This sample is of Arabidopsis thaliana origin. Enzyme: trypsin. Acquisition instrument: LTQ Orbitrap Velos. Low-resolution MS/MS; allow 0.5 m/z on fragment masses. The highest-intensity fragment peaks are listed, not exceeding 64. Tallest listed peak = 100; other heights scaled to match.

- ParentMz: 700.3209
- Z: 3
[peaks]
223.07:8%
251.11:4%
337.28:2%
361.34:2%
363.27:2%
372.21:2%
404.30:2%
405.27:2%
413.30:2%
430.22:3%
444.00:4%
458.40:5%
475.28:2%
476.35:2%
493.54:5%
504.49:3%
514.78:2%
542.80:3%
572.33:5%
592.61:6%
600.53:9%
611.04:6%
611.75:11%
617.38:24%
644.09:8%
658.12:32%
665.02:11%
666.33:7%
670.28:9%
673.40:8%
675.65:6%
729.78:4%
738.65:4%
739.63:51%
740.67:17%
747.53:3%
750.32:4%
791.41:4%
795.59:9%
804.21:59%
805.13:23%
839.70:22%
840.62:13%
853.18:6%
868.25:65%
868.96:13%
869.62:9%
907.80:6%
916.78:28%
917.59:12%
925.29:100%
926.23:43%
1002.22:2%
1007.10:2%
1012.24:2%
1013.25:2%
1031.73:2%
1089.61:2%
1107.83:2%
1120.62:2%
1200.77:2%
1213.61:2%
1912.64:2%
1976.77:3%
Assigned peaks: 223.07 -> a2+ | 251.11 -> b2+ | 361.34 -> y2+ | 404.30 -> b4-H2O+ | 405.27 -> b4-NH3+ | 444.00 -> y7++ | 542.80 -> y9++ | 572.33 -> y4+ | 600.53 -> y10++ | 617.38 -> y16+++ | 658.12 -> y11++ | 739.63 -> y12++ | 804.21 -> y13++ | 839.70 -> y14++ | 868.25 -> y15++ | 869.62 -> b16++ or y7-NH3+ | 925.29 -> y16++ | 1213.61 -> b11+
Ranked matches:
* SYNGAEYN[Deamidated]DVVGKEPNWR	90%
Modified residues: deamidation on N8
Formula: C92H131N25O32
Calculated monoisotopic mass: 2097.9392 Da
Precursor mass error: +0.8 ppm
Explained intensity: 57%
Bonds covered: 11 of 17
Order taken from the database: S1-Y2, G12-E14, P15-N16, W17-R18